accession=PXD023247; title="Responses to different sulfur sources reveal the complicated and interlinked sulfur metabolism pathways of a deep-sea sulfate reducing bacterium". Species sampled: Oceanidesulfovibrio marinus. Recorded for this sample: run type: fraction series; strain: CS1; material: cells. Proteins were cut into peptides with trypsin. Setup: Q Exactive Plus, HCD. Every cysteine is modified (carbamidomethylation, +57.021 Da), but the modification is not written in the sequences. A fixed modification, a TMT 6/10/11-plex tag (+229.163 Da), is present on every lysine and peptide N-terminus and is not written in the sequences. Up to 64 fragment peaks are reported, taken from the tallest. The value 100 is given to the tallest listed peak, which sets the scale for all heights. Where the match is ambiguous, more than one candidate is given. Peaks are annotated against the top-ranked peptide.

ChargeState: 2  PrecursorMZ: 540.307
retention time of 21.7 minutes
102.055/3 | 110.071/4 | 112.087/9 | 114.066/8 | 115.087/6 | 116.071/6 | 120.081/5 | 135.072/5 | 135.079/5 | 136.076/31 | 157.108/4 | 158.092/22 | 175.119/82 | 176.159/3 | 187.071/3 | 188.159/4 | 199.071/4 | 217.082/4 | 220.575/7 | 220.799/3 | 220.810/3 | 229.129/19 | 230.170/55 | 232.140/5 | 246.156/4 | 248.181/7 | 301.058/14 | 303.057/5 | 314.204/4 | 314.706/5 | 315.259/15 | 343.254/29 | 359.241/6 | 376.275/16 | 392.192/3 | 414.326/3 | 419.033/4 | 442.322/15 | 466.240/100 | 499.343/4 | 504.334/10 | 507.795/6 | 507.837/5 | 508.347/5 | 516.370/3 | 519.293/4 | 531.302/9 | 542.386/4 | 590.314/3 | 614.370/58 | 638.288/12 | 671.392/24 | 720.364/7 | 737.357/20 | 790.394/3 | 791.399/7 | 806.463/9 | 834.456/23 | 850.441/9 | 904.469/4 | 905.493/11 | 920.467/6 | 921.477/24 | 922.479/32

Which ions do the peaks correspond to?
imm(R-17) = 112.087 | imm(Y) = 136.076 | y1-18 = 157.108 | y1-17 = 158.092 | y1 = 175.119 | y2-17 = 229.129 | tag ion = 230.170 | y2 = 246.156 | a1 = 315.259 | b1 = 343.254 | y3-17 = 392.192 | a2 = 414.326 | b2 = 442.322 | y4 = 466.240 | b3 = 499.343 | precursor-18^2 = 531.302 | b4 = 614.370 | y6 = 638.288 | b5 = 671.392 | y7 = 737.357 | a6 = 806.463 | b6 = 834.456 | b7 = 905.493

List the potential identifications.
{"LVGDGYAR": 0.99}